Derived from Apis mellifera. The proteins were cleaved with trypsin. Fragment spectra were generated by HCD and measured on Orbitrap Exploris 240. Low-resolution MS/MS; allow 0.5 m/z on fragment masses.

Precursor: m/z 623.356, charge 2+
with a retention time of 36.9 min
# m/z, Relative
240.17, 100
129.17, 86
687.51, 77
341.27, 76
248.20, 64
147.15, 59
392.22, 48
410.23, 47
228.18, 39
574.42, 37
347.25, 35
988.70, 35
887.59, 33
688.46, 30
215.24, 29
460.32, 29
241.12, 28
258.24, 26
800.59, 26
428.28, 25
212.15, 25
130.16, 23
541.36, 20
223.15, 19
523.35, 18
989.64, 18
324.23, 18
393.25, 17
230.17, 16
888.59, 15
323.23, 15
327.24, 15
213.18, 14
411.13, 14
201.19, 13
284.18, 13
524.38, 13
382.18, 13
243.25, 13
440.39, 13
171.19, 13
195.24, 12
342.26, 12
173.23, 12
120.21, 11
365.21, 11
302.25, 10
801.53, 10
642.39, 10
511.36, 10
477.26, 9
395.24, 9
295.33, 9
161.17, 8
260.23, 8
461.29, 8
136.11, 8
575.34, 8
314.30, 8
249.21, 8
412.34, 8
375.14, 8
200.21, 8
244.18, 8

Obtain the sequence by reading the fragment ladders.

With a charge of 2+, the precursor at m/z 623.356 amounts to 1244.697 Da as a neutral molecule.

Starting from water plus a proton (19.018), the y series reads from the C-terminus:
y1 147.15: +128.13 = K/Q
y2 248.20: +101.05 = T
y3 347.25: +99.05 = V
y4 460.32: +113.07 = L/I
y5 574.42: +114.10 = N
y6 687.51: +113.09 = L/I
y7 800.59: +113.08 = L/I
y8 887.59: +87.00 = S
y9 988.70: +101.11 = T
The last y ion falls 257.00 short of MH+, which corresponds to a gap that could be A + W, or E + K/Q, or R + T

These singly charged ions give only part of the sequence: {257.00}TSLLNLVT(K/Q). L is written for L/I.

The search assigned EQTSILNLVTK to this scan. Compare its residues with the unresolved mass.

EQ weighs 257.101, for the gap of 257.00.
Its calculated mass is 1244.698 Da, and the precursor gives 1244.697.

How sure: confident, 99%
What each peak is: b2-H2O+ at 240.17 | y1-H2O+ at 129.17 | y6+ at 687.51 | b3-H2O+ at 341.27 | y2+ at 248.20 | y1+ at 147.15 | y5+ at 574.42 | y3+ at 347.25 | y9+ at 988.70 | y8+ at 887.59 | y6+ iso1 at 688.46 | y4+ at 460.32 | b2+ at 258.24 | y7+ at 800.59 | b4-H2O+ at 428.28 | b5-H2O+ at 541.36 | y9+ iso1 at 989.64 | a2+ or y2-H2O+ at 230.17 | y8+ iso1 at 888.59 | y7+ iso1 at 801.53 | y4+ iso1 at 461.29 | y5+ iso1 at 575.34